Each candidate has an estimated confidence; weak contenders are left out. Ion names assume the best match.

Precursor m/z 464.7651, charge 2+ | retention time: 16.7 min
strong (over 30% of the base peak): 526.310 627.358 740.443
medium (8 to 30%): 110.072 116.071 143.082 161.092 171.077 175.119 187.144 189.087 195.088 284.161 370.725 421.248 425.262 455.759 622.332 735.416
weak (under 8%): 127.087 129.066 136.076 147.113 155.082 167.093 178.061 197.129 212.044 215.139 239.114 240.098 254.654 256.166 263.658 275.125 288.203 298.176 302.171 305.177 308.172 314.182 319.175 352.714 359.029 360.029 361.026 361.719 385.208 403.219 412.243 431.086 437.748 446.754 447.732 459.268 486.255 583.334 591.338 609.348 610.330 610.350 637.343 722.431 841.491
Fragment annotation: 110.07 Imm-H; 161.09 a2; 171.08 b2-H2O; 175.12 y1; 187.14 int(TL-CO); 189.09 b2; 197.13 int(TL-H2O); 215.14 int(TL); 239.11 int(TH); 254.65 y4-H2O(2+); 263.66 y4(2+); 284.16 b3-H2O; 288.20 y2; 302.17 b3; 305.18 y5-H2O(2+); 314.18 y5(2+); 361.72 y6-H2O(2+); 370.73 y6(2+); 385.21 b4-H2O; 403.22 b4; 412.24 y7-H2O(2+); 421.25 y7(2+); 425.26 y3; 455.76 precursor-H2O(2+); 486.26 b5-H2O; 526.31 y4; 609.35 y5-H2O; 610.33 y5-NH3; 627.36 y5; 722.43 y6-H2O; 740.44 y6; 841.49 y7
Likeliest peptide: STLTTHLR [99%]
Mods: none
Precursor mass error: +2.0 ppm
Bonds covered: 7 of 7
Protein match: Zinc finger protein 12 (ZNF12, P17014)
Observed mass: 927.516 Da
Residues whose order the peaks leave open: none

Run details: The sample is from Homo sapiens. The sample: strain: U2OS; material: cells; method: Q Exactive HF; fraction: F4. The peptides result from digestion with trypsin. Fragmentation method: HCD.